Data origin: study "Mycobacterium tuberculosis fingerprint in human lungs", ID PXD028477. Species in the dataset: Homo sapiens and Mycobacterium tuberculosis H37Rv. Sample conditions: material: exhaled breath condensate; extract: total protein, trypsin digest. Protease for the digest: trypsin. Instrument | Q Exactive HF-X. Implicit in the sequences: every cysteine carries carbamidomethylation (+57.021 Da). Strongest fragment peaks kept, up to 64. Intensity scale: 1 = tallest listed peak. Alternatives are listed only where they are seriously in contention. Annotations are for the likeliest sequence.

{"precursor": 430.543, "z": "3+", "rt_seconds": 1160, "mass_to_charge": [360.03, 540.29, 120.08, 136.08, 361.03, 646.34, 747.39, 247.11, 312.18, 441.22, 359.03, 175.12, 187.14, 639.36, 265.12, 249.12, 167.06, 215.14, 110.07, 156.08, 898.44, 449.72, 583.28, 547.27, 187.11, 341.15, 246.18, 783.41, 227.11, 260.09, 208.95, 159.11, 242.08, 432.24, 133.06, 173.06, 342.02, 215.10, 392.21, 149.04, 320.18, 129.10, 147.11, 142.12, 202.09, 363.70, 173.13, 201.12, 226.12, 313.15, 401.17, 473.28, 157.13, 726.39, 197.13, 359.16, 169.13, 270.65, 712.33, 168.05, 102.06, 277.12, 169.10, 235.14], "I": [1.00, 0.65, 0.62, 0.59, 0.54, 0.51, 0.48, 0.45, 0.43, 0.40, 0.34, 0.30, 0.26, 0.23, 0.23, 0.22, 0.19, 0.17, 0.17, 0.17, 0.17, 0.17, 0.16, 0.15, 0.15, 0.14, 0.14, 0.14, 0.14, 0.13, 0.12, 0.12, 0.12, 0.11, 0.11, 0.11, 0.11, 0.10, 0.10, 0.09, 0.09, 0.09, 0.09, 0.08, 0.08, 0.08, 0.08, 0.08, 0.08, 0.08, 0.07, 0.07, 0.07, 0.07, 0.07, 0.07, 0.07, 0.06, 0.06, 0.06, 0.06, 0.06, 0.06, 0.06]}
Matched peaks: {"y1 +R": 175.12, "y2 +H": 312.18, "y3 +E": 441.22, "y4 +V": 540.29, "y4++": 270.65, "y5 +V": 639.36, "y5++": 320.18, "y6 +S": 726.39, "y6++": 363.70, "y7 +G": 783.41, "y7++": 392.21, "y8 +D": 898.44, "y8++": 449.72, "a1": 102.06, "a2": 265.12, "DGS-H2O internal": 242.08, "DGS internal": 260.09, "VDGS internal": 359.16, "imm H": 110.07, "imm Y": 136.08}
Interpretation: EYVDGSVVEHR
Assignment confidence: 0.99
Alternative assignments: none in contention
Explained intensity: 35% | Source protein: NAD-specific glutamate dehydrogenase (gdh, O53203) | Position in protein: 301-311 | Species: Mycobacterium tuberculosis | Order not fixed by the main ion series: E1-V3